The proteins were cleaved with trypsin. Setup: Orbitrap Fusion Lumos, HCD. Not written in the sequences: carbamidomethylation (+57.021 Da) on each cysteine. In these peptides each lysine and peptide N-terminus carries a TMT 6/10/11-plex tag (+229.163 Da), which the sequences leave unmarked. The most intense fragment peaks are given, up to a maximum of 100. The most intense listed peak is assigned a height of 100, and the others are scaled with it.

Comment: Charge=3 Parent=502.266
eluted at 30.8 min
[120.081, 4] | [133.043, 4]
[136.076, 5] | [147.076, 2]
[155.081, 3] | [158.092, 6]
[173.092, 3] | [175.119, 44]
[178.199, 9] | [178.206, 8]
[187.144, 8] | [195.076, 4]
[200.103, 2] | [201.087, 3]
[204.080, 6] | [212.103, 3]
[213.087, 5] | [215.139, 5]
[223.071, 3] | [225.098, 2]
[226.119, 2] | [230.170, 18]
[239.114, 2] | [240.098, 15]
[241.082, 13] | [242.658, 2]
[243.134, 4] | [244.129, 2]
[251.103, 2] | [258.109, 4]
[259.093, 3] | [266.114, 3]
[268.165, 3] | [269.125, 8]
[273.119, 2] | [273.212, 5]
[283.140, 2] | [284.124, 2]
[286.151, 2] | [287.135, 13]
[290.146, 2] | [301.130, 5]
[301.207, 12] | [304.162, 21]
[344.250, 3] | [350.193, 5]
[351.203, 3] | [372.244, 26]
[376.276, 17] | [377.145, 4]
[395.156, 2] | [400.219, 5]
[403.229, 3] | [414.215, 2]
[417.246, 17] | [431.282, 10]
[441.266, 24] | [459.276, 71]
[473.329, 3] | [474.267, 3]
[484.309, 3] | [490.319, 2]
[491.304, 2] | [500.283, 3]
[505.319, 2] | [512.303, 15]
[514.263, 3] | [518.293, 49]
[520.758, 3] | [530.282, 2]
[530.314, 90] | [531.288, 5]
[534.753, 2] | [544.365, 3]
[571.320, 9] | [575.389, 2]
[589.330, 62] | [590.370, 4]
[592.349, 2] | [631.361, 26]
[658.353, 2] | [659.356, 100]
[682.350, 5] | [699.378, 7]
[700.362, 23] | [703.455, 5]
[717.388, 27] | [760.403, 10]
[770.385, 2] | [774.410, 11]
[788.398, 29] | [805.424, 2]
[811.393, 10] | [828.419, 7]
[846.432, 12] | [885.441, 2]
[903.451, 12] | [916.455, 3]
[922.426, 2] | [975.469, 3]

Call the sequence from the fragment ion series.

The 3+ precursor ion, m/z 502.266, has neutral mass 1503.776 Da.

y series read C-terminus first; origin at water plus a proton (19.018):
y1 175.119: +156.101 = R
y2 304.162: +129.043 = E
y3 417.246: +113.084 = L/I
y4 518.293: +101.047 = T
y5 589.330: +71.037 = A
y6 717.388: +128.058 = Q
y7 846.432: +129.044 = E
y8 975.469: +129.037 = E
Spacing between the final y ion and MH+: 529.31 = unidentified residues

From the N-terminus, the b series, with one proton (1.007) as its origin:
b1 301.207: +300.200 = A with the terminal +229.16
b2 372.244: +71.037 = A
b3 459.276: +87.032 = S
b4 530.314: +71.038 = A
b5 659.356: +129.042 = E
b6 788.398: +129.042 = E
b7 916.455: +128.057 = Q

The spectrum is assigned to AASAEEQATIER, calculated mass 1503.773 Da. Telling L from I takes more than these masses.

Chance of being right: 0.99
Fragment matches: 659.356 b5, 530.314 b4, 459.276 b3, 589.330 y5, 518.293 y4, 175.119 y1, 788.398 b6, 717.388 y6, 372.244 b2, 631.361 a5, 441.266 b3-H2O, 700.362 y6-NH3, 304.162 y2, 230.170 whole tag, 417.246 y3, 240.098 int(EQ-H2O), 512.303 b4-H2O, 241.082 int(EE-H2O), 287.135 y2-NH3, 301.207 b1, 846.432 y7, 760.403 a6, 431.282 a3, 571.320 y5-H2O, 187.144 int(TI-CO), 699.378 y6-H2O, 828.419 y7-H2O, 158.092 y1-NH3, 400.219 y3-NH3, 273.212 a1, 215.139 int(TI), 350.193 y6-H2O 2+, 243.134 int(IE), 258.109 int(EQ), 173.092 int(AT), 344.250 a2, 155.081 int(AT-H2O), 916.455 b7, 201.087 int(AE), 259.093 int(EE), 975.469 y8, 500.283 y4-H2O, 770.385 b6-H2O, 286.151 y2-H2O, 200.103 int(QA)